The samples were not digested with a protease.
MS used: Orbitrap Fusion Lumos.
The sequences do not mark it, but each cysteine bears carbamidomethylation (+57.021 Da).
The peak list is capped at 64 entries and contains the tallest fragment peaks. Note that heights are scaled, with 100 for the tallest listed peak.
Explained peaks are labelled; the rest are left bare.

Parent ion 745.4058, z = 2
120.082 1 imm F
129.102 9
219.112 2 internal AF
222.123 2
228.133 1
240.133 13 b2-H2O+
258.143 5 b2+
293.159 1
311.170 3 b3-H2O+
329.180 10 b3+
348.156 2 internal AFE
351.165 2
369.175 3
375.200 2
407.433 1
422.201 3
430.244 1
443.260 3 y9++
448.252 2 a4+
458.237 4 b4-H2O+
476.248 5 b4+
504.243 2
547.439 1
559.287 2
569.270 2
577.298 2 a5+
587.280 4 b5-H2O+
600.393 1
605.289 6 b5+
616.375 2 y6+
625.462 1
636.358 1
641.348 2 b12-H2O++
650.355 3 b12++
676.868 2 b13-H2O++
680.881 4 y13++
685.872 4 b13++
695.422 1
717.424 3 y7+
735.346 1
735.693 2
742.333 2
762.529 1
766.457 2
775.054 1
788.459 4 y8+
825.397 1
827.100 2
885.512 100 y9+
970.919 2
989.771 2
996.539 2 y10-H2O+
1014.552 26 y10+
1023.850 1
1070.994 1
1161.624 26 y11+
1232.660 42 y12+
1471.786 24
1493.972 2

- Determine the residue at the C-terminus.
  T = threonine.

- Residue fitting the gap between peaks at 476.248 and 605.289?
  Gap of 129.041 observed, consistent with residue mass 129.043 for glutamate (E).

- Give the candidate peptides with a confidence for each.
  #1 EKAFEPATGRVIAT	99%

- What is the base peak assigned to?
  m/z 885.512 represents y9+, namely the last 9 residues (PATGRVIAT), charge 1+.

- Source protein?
  4-trimethylaminobutyraldehyde dehydrogenase (ALDH9A1, P49189, Homo sapiens), residues 29 to 42.

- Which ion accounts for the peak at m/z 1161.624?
  At m/z 1161.624: y11+, corresponding to the last 11 residues (FEPATGRVIAT), charge 1+.